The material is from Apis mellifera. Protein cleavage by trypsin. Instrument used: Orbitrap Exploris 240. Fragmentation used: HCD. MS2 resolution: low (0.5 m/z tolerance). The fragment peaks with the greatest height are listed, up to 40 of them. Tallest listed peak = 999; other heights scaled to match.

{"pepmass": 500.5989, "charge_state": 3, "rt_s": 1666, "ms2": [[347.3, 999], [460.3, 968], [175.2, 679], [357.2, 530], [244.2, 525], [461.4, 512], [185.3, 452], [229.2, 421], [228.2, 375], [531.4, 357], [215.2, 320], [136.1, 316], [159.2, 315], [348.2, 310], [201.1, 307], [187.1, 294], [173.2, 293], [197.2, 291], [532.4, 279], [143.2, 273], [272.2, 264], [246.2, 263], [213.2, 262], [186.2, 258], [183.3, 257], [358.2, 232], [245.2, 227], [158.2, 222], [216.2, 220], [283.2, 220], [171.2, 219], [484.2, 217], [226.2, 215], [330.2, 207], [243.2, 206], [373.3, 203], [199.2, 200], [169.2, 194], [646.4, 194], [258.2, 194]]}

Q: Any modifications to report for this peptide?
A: No reportable modification.

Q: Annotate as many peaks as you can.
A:
  158.2 y1-NH3
  175.2 y1
  228.2 b2
  246.2 y2
  330.2 y3-NH3
  347.3 y3
  357.2 b3
  460.3 y4
  531.4 y5

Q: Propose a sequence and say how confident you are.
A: INELEAANNALTAR, firm, 99%

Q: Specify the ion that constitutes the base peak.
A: The ion y3 gives the peak at m/z 347.3; it corresponds to the last 3 residues (TAR), charge 1+.